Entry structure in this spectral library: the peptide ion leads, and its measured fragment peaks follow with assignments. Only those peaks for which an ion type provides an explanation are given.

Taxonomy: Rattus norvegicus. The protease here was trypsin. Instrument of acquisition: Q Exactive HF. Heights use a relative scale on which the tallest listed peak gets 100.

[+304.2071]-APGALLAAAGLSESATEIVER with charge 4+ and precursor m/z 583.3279
115.09	5	internal AA-28
143.08	7	internal AA
155.08	3	internal PG
157.13	3	internal AL-28
175.12	17	y(1)
185.13	5	internal AL
189.09	3	internal SE-28
199.07	3	internal SE-18
200.10	6	internal AAG
201.12	3	internal LS
203.10	3	internal TE-28
217.08	4	internal SE
226.12	3	internal PGA
231.10	5	internal TE
271.14	3	internal AAAG
287.13	3	y(2)-17
304.16	6	y(2)
305.21	5	whole tag
348.26	7	a(1)
376.25	33	b(1)
386.20	2	y(3)-17
403.23	12	y(3)
516.31	21	y(4)
530.33	18	b(3)
573.37	10	a(4)
601.36	80	b(4)
627.34	3	y(5)-18
645.36	16	y(5)
686.45	5	a(5)
714.45	100	b(5)
746.40	26	y(6)
799.43	4	y(7)-18
817.44	13	y(7)
827.53	25	b(6)
886.46	7	y(8)-18
898.57	16	b(7)
904.47	24	y(8)
969.60	6	b(8)
1015.50	5	y(9)-18
1033.51	9	y(9)
1102.54	10	y(10)-18
1120.55	24	y(10)
Confidence: confident

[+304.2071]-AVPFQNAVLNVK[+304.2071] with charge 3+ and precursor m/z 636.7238
120.08	22	Imm-F
158.09	4	internal NA-28
186.09	4	internal NA
217.13	3	internal PF-28
228.13	4	internal LN
243.11	9	internal QN
245.13	3	internal PF
305.21	9	whole tag
314.15	3	internal QNA
348.26	6	a(1)
373.19	16	internal PFQ
376.25	14	b(1)
447.32	4	a(2)
451.32	52	y(1)
474.32	5	y(6)^2
475.32	100	b(2)
487.23	11	internal PFQN
550.39	17	y(2)
558.27	7	internal PFQNA
572.37	18	b(3)
647.40	5	y(3)-17
664.43	30	y(3)
691.45	6	a(4)
719.44	49	b(4)
760.49	6	y(4)-17
777.52	30	y(4)
847.50	29	b(5)
876.58	7	y(5)
944.52	4	b(6)-17
961.54	26	b(6)
1015.55	3	b(7)-17
1032.58	44	b(7)
Confidence: confident

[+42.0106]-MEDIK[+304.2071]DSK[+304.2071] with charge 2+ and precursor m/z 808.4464
174.06	2	b(1)
305.21	12	whole tag
418.13	3	b(3)
451.32	12	y(1)
538.35	23	y(2)
543.34	5	y(4)^2
653.38	13	y(3)
661.42	2	internal DIK[+304.2071]
799.44	4	precursor-18^2
935.52	3	a(5)
963.51	13	b(5)
1078.54	26	b(6)
1085.68	4	y(4)
1165.57	5	b(7)
1198.76	16	y(5)
1313.79	6	y(6)
1442.83	5	y(7)
1615.88	100	precursor
Confidence: confident

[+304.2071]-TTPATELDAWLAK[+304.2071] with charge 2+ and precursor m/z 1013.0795
159.09	5	Imm-W
305.21	10	whole tag
378.27	3	a(1)
399.19	2	internal PATE
406.26	21	b(1)
451.32	30	y(1)
479.31	5	a(2)
489.30	6	b(2)-18
507.31	32	b(2)
522.36	31	y(2)
627.30	5	internal PATELD
635.44	23	y(3)
647.40	3	a(4)
675.40	12	b(4)
758.44	2	b(5)-18
776.45	8	b(5)
821.52	18	y(4)
877.49	2	a(6)
887.48	5	b(6)-18
892.56	26	y(5)
905.49	17	b(6)
1007.58	11	y(6)
1018.57	11	b(7)
1120.67	8	y(7)
1133.60	35	b(8)
1176.64	2	a(9)
1204.64	31	b(9)
1249.71	5	y(8)
1350.76	6	y(9)
1362.72	12	a(10)
1390.72	18	b(10)
1421.79	2	y(10)
1503.80	14	b(11)
1518.85	20	y(11)
1574.84	10	b(12)
2025.15	100	precursor
Confidence: confident

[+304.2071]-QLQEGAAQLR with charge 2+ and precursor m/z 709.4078
158.09	2	y(1)-17
175.12	8	y(1)
271.18	2	y(2)-17
305.21	2	whole tag
405.28	2	a(1)
433.27	9	b(1)
487.30	1	y(4)
546.36	4	b(2)
615.36	11	y(6)
674.42	4	b(3)
700.40	1	precursor-18^2
744.40	3	y(7)
803.46	5	b(4)
855.43	1	y(8)-17
860.48	6	b(5)
872.46	6	y(8)
903.52	1	a(6)
931.52	4	b(6)
985.54	11	y(9)
1002.55	5	b(7)
1130.61	3	b(8)
1417.81	100	precursor
Confidence: confident